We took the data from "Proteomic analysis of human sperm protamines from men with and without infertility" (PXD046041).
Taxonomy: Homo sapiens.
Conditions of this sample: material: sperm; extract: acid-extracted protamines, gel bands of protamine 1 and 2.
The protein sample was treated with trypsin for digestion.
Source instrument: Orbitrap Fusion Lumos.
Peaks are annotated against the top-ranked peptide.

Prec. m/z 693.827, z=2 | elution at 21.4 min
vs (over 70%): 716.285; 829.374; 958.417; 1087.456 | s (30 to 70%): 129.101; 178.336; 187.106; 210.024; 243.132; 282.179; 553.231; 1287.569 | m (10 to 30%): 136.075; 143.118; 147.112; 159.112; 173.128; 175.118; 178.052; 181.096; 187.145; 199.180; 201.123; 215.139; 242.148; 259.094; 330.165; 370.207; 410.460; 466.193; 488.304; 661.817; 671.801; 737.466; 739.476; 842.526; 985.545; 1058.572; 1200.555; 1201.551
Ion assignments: y1-H2O (129.101), imm. Y (136.075), y1 (147.112), a2 (159.112), internal SL-CO (173.128), b2 (187.106), internal SL (201.123), internal LE-CO (215.139), internal LE (243.132), b3-H2O (282.179), internal SLE (330.165), y4 (466.193), y5 (553.231), y6 (716.285), y7 (829.374), y8 (958.417), y9 (1087.456), y10 (1200.555), y10 13C (1201.551), y11 (1287.569)
Ranked matches:
  VSLEEIYSGC(cm)TK (99%)
Cleavages seen: 9 of 11
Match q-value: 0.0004
Measured neutral mass: 1385.639 Da
Order not shown by the fragments: G9-T11